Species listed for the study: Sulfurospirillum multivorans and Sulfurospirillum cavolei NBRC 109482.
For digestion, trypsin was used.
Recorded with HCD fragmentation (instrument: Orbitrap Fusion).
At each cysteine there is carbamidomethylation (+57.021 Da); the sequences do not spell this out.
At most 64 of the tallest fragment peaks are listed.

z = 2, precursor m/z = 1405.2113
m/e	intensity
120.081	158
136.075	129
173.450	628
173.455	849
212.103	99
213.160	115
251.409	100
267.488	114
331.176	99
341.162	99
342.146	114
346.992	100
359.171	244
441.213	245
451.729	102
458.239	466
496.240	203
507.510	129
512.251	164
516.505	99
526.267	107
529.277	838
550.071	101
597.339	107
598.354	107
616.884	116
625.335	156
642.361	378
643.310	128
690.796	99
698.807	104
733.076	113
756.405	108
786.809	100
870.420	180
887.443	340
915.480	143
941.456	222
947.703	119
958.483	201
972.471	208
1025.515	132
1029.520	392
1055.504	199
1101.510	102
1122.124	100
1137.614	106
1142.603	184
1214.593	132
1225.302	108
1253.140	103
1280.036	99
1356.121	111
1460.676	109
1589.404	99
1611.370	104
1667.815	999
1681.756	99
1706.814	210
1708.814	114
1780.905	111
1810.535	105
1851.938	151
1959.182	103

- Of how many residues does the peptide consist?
  The peptide is 25 residues long.

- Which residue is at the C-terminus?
  It is lysine (K).

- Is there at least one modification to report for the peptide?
  None to report.

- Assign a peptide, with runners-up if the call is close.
  NPFVAINMAAIPENLLESELFGYEK
How sure: 99%

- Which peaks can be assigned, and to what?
  y4 496.240; y5 643.310; y8 972.471; y9 1101.510; y10 1214.593; y14 1667.815; y15 1780.905; y16 1851.938; b2 212.103; b3 359.171; b4 458.239; b5 529.277; b6 642.361; b7 756.405; b8 887.443; b9 958.483; b10 1029.520; b11 1142.603; b3-H2O 341.162; b3-NH3 342.146; b4-NH3 441.213; b5-NH3 512.251; b6-NH3 625.335; b8-NH3 870.420; b9-NH3 941.456; a3 331.176; imm. F 120.081; imm. Y 136.075

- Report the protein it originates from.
  Signal-transduction regulatory protein (SMUL_0400, A0AA86E1F3, Sulfurospirillum multivorans), residues 186 to 210.